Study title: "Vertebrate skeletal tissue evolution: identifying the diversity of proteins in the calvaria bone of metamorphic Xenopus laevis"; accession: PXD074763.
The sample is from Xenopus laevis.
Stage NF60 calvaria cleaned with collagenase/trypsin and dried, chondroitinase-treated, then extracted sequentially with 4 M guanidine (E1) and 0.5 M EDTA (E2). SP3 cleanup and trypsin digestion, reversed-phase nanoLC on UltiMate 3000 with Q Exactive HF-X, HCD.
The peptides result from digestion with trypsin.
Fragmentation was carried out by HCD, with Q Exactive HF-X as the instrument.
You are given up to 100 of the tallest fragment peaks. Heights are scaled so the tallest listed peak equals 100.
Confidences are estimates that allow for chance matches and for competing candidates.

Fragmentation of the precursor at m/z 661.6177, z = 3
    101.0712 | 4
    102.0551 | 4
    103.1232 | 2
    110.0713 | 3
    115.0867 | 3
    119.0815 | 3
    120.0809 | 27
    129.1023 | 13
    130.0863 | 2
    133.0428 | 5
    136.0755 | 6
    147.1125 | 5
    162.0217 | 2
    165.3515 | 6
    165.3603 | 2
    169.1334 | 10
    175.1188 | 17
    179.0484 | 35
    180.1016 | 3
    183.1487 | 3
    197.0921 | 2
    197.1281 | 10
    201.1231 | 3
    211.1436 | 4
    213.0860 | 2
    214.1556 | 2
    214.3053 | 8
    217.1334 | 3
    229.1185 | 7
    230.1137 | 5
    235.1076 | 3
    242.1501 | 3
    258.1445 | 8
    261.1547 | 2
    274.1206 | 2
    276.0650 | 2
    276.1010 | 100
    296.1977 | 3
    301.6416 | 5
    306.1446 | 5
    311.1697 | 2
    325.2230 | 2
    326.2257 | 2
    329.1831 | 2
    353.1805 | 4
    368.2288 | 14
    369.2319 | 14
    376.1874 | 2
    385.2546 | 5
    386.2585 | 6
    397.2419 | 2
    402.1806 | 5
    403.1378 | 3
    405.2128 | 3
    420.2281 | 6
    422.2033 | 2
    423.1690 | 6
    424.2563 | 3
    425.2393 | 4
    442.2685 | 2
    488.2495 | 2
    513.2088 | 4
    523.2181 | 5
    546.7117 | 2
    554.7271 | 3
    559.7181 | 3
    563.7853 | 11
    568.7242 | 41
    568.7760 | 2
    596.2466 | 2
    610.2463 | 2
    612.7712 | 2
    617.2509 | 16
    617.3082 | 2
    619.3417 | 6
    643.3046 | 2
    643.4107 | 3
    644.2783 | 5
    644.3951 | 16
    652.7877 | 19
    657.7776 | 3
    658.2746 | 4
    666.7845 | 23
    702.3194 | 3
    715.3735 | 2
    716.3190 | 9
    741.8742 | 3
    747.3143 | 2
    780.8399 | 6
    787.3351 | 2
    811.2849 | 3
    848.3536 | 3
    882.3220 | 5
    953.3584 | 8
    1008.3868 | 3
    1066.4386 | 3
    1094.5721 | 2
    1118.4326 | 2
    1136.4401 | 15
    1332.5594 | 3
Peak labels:
179.0484  y_1 +C(cam)
276.1010  y_2 +P
423.1690  y_3 +F
229.1185  b_2 +LD
610.2463  b_5 +EDH
848.3536  b_7 +HT
1008.3868  b_8 +C(cam)
1136.4401  b_9 +Q
568.7242  b_9^2
617.2509  b_10^2 +P
1332.5594  b_11 +V
666.7845  b_11^2
716.3190  b_12^2 +V
780.8399  b_13^2 +E
1118.4326  b_9-H2O
559.7181  b_9-H2O^2
657.7776  b_11-H2O^2
658.2746  b_11-NH3^2
201.1231  a_2
169.1334  internal-PV-CO
197.1281  internal-PV
296.1977  internal-PVV
376.1874  internal-VEF
424.2563  internal-QPVV
425.2393  internal-PVVE
101.0712  Q immonium
102.0551  E immonium
110.0713  H immonium
120.0809  F immonium
133.0428  C(cam) immonium
What it could be: {"LDEDHHTC(cam)QPVVEFPC(cam)": "firm"}
Modified residues: carbamidomethylation on C8 and carbamidomethylation on C16
Chemical formula: C84H123N23O29S2
Error: +0.7 ppm
Share of listed intensity explained: 53%
Bond coverage: 11 of 15
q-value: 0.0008
Observed mass: 1981.831 Da
Order not shown by the fragments: L1-D2, E3-H5, H6-T7